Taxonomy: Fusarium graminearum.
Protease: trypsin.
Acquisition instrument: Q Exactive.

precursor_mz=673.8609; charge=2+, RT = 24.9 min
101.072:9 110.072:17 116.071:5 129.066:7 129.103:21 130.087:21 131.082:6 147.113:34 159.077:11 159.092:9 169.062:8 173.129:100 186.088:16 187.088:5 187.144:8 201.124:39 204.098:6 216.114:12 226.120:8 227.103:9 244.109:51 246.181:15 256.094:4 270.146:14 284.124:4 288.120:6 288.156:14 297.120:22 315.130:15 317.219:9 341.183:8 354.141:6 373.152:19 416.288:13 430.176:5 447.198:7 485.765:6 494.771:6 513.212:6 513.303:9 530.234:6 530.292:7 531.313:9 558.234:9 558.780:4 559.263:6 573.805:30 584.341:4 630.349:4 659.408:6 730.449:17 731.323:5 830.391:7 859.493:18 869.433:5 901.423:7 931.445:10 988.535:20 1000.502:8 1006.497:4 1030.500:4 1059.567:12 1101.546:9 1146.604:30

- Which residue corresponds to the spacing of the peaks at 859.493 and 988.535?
  Gap of 129.042 observed, consistent with residue mass 129.043 for glutamate (E).

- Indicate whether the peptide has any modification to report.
  No reportable modification.

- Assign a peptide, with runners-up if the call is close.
  SLSAEEAKDVAVK, 99%

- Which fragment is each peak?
  129.103  y1-H2O+
130.087  y1-NH3+
131.082  internal SA-CO
147.113  y1+
159.077  internal SA
173.129  a2+
201.124  b2+
246.181  y2+
270.146  b3-H2O+
288.120  internal SAE
288.156  b3+
317.219  y3+
341.183  b4-H2O+
416.288  y4+
485.765  y9-H2O++
494.771  y9++
513.303  y5-H2O+
530.292  y10++
531.313  y5+
573.805  y11++
630.349  y12++
659.408  y6+
730.449  y7+
859.493  y8+
931.445  b9+
988.535  y9+
1030.500  b10+
1059.567  y10+
1101.546  b11+
1146.604  y11+

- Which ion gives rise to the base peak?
  m/z: 173.129 | Ion: a2+ | Description: the first 2 residues (SL), charge 1+, minus CO

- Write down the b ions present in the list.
  b2, b3, b9, b10 and b11.